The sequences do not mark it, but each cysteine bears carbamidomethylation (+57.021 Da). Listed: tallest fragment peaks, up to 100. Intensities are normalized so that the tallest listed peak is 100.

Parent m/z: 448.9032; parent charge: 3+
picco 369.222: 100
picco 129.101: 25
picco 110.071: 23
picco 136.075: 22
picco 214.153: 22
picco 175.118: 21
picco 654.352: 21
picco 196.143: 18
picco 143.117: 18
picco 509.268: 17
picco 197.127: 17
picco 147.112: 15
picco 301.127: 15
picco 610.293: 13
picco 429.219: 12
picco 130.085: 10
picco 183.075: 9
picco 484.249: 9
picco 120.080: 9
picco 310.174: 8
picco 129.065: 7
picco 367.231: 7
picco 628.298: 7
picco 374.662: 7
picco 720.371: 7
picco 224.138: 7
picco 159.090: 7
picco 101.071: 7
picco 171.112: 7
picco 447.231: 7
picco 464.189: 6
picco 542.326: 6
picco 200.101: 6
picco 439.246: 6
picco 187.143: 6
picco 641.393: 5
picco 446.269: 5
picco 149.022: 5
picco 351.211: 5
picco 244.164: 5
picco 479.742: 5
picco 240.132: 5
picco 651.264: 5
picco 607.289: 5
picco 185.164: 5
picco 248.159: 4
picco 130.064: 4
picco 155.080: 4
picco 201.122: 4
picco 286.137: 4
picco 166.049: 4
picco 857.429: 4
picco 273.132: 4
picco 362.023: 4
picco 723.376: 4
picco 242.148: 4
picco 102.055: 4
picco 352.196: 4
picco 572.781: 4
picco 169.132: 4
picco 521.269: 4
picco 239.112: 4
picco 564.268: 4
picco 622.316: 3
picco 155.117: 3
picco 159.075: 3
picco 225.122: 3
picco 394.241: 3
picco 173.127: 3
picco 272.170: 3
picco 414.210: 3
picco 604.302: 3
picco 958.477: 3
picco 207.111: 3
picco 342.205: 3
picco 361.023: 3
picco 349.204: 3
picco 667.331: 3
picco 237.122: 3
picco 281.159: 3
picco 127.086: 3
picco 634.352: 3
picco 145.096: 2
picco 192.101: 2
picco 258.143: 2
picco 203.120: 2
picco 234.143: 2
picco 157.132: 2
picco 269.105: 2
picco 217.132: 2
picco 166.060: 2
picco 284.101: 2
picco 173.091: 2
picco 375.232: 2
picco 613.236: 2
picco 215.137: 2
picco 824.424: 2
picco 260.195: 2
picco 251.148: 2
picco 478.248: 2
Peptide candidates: {"KYTGATIYHYK": 0.99}
PTMs: none
Molecular formula: C64H93N15O17
Calculated mass: 1343.6874 Da
Cleavages seen: 6 of 10
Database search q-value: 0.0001
Precursor neutral mass: 1343.688 Da
Order taken from the database: K1-A5
Assignments: y1-H2O at 129.10 | immonium H at 110.07 | immonium Y at 136.08 | y1 at 147.11 | y4 at 610.29 | y3-H2O at 429.22 | y1-NH3 at 130.09 | y2 at 310.17 | y3 at 447.23 | y5 at 723.38 | b5 at 521.27 | b6 at 622.32 | b6-H2O at 604.30 | y6 at 824.42
Likely co-fragmented peptide: AQWTHLEETTK/3 at m/z 448.56, with b2 at 200.10 | y2 at 248.16 | y3 at 349.20 | y4 at 478.25 | y5 at 607.29 | y6 at 720.37 | y7 at 857.43 | y8 at 958.48

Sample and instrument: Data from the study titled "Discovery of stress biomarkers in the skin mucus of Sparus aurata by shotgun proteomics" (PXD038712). The sample was sourced from Sparus aurata. Experimental condition: material: skin mucus; treatment: repeated net-handling. The digesting enzyme was trypsin. The peptides were measured on Q Exactive.